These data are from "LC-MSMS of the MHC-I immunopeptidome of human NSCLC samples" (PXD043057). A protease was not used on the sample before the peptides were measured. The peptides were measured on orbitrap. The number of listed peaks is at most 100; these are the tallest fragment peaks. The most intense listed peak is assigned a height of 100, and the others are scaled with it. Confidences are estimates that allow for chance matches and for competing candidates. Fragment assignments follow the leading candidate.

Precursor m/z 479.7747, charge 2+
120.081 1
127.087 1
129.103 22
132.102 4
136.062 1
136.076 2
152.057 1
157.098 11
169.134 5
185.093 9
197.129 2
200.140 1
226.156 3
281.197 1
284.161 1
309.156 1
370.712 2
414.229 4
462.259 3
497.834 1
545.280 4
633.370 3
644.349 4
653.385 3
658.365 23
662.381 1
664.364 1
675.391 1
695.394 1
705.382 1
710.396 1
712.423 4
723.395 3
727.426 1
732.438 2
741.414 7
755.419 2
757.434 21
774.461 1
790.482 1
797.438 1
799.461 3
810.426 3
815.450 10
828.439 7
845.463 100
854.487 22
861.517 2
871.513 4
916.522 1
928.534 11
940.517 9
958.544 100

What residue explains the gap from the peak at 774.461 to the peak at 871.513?
Taking the difference yields 97.052, in agreement with proline (P), residue mass 97.053.

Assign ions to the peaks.
132.102 y1 | 157.098 a2 | 185.093 b2 | 284.161 b3 | 370.712 b7^2+ | 414.229 b8^2+ | 653.385 b6 | 658.365 y6-NH3 | 675.391 y6 | 723.395 b7-NH3 | 757.434 y7-NH3 | 774.461 y7 | 810.426 b8-NH3 | 854.487 y8-NH3 | 871.513 y8 | 958.544 prec

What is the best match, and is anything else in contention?
SPVGRRSSL (confidence 0.99)

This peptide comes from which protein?
Nuclear pore complex protein Nup133 (NUP133, Q8WUM0), residues 50 to 58.

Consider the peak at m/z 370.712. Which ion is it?
m/z: 370.712 | Ion: b7^2+ | Description: the first 7 residues (SPVGRRS), charge 2+